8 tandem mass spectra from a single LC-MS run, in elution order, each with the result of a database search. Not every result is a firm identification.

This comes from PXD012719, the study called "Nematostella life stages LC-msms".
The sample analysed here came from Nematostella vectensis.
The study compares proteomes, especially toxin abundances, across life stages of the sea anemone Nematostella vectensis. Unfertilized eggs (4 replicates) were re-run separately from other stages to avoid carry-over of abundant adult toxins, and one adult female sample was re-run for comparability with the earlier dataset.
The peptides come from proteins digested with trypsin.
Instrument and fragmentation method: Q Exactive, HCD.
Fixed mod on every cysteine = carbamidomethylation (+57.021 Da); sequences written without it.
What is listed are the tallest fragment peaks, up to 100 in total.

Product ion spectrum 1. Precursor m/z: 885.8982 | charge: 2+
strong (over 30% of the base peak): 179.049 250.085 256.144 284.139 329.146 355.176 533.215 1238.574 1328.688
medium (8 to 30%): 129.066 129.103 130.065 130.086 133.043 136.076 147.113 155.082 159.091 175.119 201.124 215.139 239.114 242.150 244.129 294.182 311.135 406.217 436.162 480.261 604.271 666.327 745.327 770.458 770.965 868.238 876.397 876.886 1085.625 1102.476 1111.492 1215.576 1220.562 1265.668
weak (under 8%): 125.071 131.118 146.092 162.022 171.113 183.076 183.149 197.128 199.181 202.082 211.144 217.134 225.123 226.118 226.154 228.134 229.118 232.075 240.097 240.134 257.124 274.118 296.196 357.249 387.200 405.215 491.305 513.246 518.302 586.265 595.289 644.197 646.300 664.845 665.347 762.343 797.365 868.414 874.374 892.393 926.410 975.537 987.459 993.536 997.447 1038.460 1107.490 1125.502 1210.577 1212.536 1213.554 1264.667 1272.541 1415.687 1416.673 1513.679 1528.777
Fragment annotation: 129.103 -> y1-H2O+ | 130.086 -> y1-NH3+ | 147.113 -> y1+ | 159.091 -> imm(W) | 239.114 -> b2-H2O+ | 240.097 -> b2-NH3+ | 257.124 -> b2+ | 294.182 -> y2+ | 480.261 -> y3+ | 595.289 -> y4+ | 666.327 -> y5+ | 797.365 -> y6+ | 876.397 -> parent-H2O++ | 876.886 -> parent-NH3++ | 926.410 -> y7+ | 997.447 -> y8+ | 1111.492 -> y9+ | 1212.536 -> y10+ | 1272.541 -> b12-H2O+ | 1513.679 -> y13+
Sequence: QQGPFTNAEMADWFK via the M+1 peak
Assignment confidence: almost certain, 99%
Not ruled out: -
Elemental formula: C80H112N20O24S; Calculated mass: 1768.7879 Da; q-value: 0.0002; Precursor neutral mass: 1769.782 Da (M+1 peak)

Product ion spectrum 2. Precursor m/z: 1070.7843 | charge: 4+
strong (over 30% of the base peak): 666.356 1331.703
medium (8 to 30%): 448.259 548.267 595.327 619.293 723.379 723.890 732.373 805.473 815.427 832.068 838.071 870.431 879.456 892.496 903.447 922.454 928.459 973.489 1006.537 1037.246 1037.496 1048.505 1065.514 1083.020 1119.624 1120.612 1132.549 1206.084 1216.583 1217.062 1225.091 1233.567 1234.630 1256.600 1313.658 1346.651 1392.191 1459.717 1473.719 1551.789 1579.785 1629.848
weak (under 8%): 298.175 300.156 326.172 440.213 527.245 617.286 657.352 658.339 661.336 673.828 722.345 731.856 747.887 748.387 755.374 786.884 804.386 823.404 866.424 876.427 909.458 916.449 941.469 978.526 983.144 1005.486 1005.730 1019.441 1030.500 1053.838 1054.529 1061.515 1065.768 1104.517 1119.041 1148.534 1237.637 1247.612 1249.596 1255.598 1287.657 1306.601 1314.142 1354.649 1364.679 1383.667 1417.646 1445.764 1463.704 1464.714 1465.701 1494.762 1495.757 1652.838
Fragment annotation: 298.175 -> int(SPI) | 300.156 -> b3+ | 326.172 -> int(PDI) | 440.213 -> int(PDIN) | 448.259 -> y4+ | 527.245 -> int(PDINS) | 595.327 -> y5+ | 617.286 -> b11++ | 657.352 -> y12-H2O++ | 666.356 -> y12++ | 673.828 -> b12++ | 722.345 -> b20+++ | 747.887 -> y13++ | 748.387 -> y13++ isotope | 755.374 -> b21+++ | 804.386 -> b22+++ | 805.473 -> y7+ | 815.427 -> y22+++ | 838.071 -> b23+++ | 892.496 -> y8+ | 909.458 -> b25+++ | 928.459 -> b26+++ | 1005.486 -> b19-H2O++ | 1006.537 -> y9+ | 1019.441 -> b9+ | 1065.768 -> parent-NH3++++ | 1083.020 -> b20++ | 1119.624 -> y10+ | 1132.549 -> b21++ | 1206.084 -> b22++ | 1233.567 -> b11+ | 1247.612 -> b23-H2O++ | 1256.600 -> b23++ | 1331.703 -> y12+ | 1346.651 -> b12+ | 1354.649 -> b25-H2O++ | 1383.667 -> b26-NH3++ | 1392.191 -> b26++ | 1459.717 -> b13+ | 1464.714 -> b27-H2O++ | 1473.719 -> b27++ | 1494.762 -> y13+ | 1495.757 -> y13+ isotope | 1551.789 -> y14+ | 1629.848 -> y30++ | 1652.838 -> y15+
Sequence: AVEMTDKEDTLIISTADHGHVFTLTGYPDINSPIFGLMK via the M+3 peak
Assignment confidence: almost certain, 99%
Not ruled out: -
Elemental formula: C191H298N46O61S2; Calculated mass: 4276.1072 Da; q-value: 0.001; Precursor neutral mass: 4279.108 Da (M+3 peak)

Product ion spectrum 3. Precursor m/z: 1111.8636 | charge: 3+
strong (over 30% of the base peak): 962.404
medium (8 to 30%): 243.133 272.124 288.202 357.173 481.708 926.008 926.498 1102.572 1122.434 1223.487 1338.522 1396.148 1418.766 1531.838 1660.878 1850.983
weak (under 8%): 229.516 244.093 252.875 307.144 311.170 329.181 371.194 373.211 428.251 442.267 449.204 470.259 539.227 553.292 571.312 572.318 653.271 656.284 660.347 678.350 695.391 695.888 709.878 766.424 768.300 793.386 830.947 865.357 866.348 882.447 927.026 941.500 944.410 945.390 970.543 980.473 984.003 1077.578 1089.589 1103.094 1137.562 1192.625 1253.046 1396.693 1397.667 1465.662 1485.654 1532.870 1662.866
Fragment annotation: 243.133 -> b2+ | 244.093 -> int(EGG) | 307.144 -> y2+ | 329.181 -> a4+ | 357.173 -> b4+ | 371.194 -> int(LQE) | 442.267 -> a5+ | 449.204 -> int(YGLD) | 470.259 -> b5+ | 481.708 -> y8++ | 539.227 -> y4+ | 553.292 -> b6-H2O+ | 571.312 -> b6+ | 572.318 -> b6+ isotope | 653.271 -> y5+ | 660.347 -> b12++ | 709.878 -> b13++ | 766.424 -> b14++ | 768.300 -> y6+ | 830.947 -> b15++ | 865.357 -> y7+ | 941.500 -> b9+ | 944.410 -> y8-H2O+ | 945.390 -> y8-NH3+ | 962.404 -> y8+ | 1122.434 -> y9+ | 1223.487 -> y10+ | 1338.522 -> y11+ | 1418.766 -> b13+ | 1531.838 -> b14+ | 1660.878 -> b15+
Sequence: IEGGLTLQELHQVIEYGLDTCPPDNTMCK via the M+2 peak
Assignment confidence: almost certain, 99%
Not ruled out: -
Elemental formula: C142H227N37O49S3; Calculated mass: 3330.5571 Da; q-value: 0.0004; Precursor neutral mass: 3332.569 Da (M+2 peak)

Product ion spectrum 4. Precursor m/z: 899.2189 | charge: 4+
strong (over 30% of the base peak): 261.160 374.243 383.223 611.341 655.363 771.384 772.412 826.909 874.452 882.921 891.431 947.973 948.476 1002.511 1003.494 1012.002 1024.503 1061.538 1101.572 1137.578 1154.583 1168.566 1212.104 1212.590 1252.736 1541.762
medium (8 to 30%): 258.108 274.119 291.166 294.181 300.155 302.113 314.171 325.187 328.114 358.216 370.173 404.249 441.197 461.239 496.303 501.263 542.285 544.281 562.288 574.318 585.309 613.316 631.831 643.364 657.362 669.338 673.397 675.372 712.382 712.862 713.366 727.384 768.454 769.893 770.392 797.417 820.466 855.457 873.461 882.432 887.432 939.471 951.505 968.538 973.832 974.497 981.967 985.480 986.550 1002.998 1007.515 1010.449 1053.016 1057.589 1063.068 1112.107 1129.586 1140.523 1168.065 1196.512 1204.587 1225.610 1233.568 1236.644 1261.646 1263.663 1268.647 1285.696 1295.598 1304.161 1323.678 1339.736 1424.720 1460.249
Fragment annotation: 261.160 -> b2+ | 274.119 -> int(DW-CO) | 300.155 -> int(TPT) | 302.113 -> int(DW) | 314.171 -> int(IAE) | 374.243 -> b3+ | 383.223 -> y3+ | 461.239 -> int(FIAE) | 496.303 -> y4+ | 574.318 -> b5+ | 611.341 -> int(PTIAID) | 643.364 -> y5+ | 657.362 -> b6-H2O+ | 675.372 -> b6+ | 712.862 -> y12++ | 713.366 -> y12++ isotope | 769.893 -> y13++ | 770.392 -> y13++ isotope | 772.412 -> b7+ | 826.909 -> y14++ | 855.457 -> b8-H2O+ | 873.461 -> b8+ | 882.432 -> y15-H2O++ | 882.921 -> y15-NH3++ | 887.432 -> y7+ | 891.431 -> y15++ | 939.471 -> y16-NH3++ | 947.973 -> y16++ | 948.476 -> y16++ isotope | 968.538 -> b9-H2O+ | 986.550 -> b9+ | 1002.998 -> y17-H2O++ | 1003.494 -> y17-NH3++ | 1012.002 -> y17++ | 1024.503 -> y8+ | 1053.016 -> y18-NH3++ | 1057.589 -> b10+ | 1061.538 -> y18++ | 1137.578 -> y9+ | 1154.583 -> y19++ | 1212.104 -> y20++ | 1236.644 -> y10+ | 1268.647 -> y21++ | 1285.696 -> b12+ | 1304.161 -> y22++ | 1323.678 -> y11+ | 1424.720 -> y12+
Sequence: IFIAETPTIAIDWVQIENNTSVLHDEFIAHR via the M+1 peak
Assignment confidence: almost certain, 99%
Not ruled out: -
Elemental formula: C164H250N42O49; Calculated mass: 3591.8362 Da; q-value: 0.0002; Precursor neutral mass: 3592.846 Da (M+1 peak)

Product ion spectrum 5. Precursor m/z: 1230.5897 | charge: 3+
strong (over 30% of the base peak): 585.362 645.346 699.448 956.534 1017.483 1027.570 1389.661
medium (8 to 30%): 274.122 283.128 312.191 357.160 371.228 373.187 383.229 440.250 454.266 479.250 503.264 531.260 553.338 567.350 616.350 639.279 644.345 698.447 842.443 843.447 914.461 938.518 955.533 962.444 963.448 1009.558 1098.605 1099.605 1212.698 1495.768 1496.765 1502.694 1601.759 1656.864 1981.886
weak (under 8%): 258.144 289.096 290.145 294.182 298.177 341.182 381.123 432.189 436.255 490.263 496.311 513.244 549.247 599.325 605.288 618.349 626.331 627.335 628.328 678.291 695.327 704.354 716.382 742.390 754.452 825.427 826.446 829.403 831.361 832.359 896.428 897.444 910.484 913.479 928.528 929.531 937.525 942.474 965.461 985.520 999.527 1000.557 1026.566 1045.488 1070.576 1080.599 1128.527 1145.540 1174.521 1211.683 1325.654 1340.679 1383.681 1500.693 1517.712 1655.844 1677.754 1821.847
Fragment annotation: 290.145 -> y2+ | 490.263 -> y4+ | 605.288 -> y5+ | 695.327 -> y12++ | 704.354 -> y6+ | 829.403 -> b8+ | 942.474 -> b9+ | 1017.483 -> y9+ | 1128.527 -> b11+ | 1145.540 -> y10+ | 1340.679 -> b13+ | 1389.661 -> y12+ | 1500.693 -> y13-NH3+ | 1517.712 -> y13+ | 1677.754 -> y14+
Sequence: TMQGSPQVLADIVTEQAELCQPFQPTDVDSIDR via the M+1 peak
Assignment confidence: highly likely, 90%
Not ruled out: -
Elemental formula: C156H250N42O57S2; Calculated mass: 3687.7396 Da; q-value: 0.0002; Precursor neutral mass: 3688.747 Da (M+1 peak)

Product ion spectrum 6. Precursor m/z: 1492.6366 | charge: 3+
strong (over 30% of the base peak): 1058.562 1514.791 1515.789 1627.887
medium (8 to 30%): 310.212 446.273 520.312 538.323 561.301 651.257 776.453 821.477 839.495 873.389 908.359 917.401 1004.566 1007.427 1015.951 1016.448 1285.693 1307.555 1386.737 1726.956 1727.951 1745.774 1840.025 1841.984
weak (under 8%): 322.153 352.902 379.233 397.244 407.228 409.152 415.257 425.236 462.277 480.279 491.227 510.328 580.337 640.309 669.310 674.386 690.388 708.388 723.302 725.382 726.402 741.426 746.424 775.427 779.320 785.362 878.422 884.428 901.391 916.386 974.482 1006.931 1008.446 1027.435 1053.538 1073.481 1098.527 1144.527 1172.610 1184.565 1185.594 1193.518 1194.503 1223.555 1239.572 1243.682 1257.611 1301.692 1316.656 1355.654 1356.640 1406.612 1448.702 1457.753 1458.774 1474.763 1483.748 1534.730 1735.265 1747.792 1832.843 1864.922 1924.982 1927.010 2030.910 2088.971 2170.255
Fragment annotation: 409.152 -> b3+ | 491.227 -> y4+ | 651.257 -> y5+ | 779.320 -> y6+ | 873.389 -> y14++ | 908.359 -> y7+ | 1006.931 -> y17-H2O++ | 1007.427 -> y8+ | 1015.951 -> y17++ | 1016.448 -> y17++ isotope | 1073.481 -> y18++ | 1193.518 -> y9+ | 1307.555 -> y10+ | 1406.612 -> y11+ | 1745.774 -> y14+ | 2030.910 -> y17+
Sequence: MNYADQGTGMLDGMFFESAVYDPTSPNQVNWVEQCSCPK via the M+2 peak
Assignment confidence: highly likely, 85%
Not ruled out: -
Elemental formula: C192H281N49O65S5; Calculated mass: 4472.8793 Da; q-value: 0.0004; Precursor neutral mass: 4474.888 Da (M+2 peak)

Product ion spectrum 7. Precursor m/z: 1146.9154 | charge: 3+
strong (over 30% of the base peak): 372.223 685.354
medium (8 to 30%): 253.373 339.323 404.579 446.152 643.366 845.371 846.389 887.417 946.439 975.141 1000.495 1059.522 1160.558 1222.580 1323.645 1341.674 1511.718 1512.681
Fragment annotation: 372.223 -> y3+ | 446.152 -> int(TDND) | 685.354 -> y6+ | 845.371 -> y7+ | 887.417 -> b8+ | 946.439 -> y8+ | 1000.495 -> b9+ | 1059.522 -> y9+ | 1160.558 -> y21-NH3++ | 1222.580 -> y10+ | 1323.645 -> y11+ | 1341.674 -> b12+ | 1511.718 -> y13+
Sequence: ITDNDIQSLVLEIVGTNVSTTYITCPSEPQK via the M+3 peak
Assignment confidence: highly likely, 85%
Not ruled out: -
Elemental formula: C148H243N37O54S; Calculated mass: 3434.7127 Da; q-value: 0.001; Precursor neutral mass: 3437.724 Da (M+3 peak)

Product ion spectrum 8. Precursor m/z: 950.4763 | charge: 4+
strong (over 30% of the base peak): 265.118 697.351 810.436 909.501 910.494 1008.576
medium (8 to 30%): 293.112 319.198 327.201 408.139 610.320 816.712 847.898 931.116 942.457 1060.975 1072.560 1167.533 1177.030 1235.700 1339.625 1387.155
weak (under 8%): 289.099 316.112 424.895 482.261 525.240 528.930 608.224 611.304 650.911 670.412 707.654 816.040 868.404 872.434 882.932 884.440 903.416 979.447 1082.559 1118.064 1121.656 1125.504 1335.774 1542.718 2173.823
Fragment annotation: 265.118 -> a2+ | 293.112 -> b2+ | 316.112 -> int(EDA) | 319.198 -> y3+ | 327.201 -> int(LVN) | 408.139 -> b3+ | 482.261 -> y4+ | 608.224 -> b5+ | 610.320 -> y5+ | 697.351 -> y6+ | 810.436 -> y7+ | 903.416 -> b8-H2O+ | 909.501 -> y8+ | 1008.576 -> y9+ | 1121.656 -> y10+ | 1235.700 -> y11+ | 1339.625 -> b24++ | 1387.155 -> b25-H2O++
Sequence: YEDAESLLQEALEKDSNN[Deamidated]AETLVNLVVLSQYTAK
Assignment confidence: less likely, 35%
Not ruled out: YEDAESLLQEALEKDSN[Deamidated]NAETLVNLVVLSQYTAK - less likely, 35%; YEDAESLLQEALEKDSNNAETLVNLVVLSQYTAK via the M+1 peak - less likely, 10%; YEDAESLLQ[Deamidated]EALEKDSNNAETLVNLVVLSQYTAK - less likely, 10%
Either deamidation, or the instrument picked a heavier isotope.
Precursor neutral mass: 3797.876 Da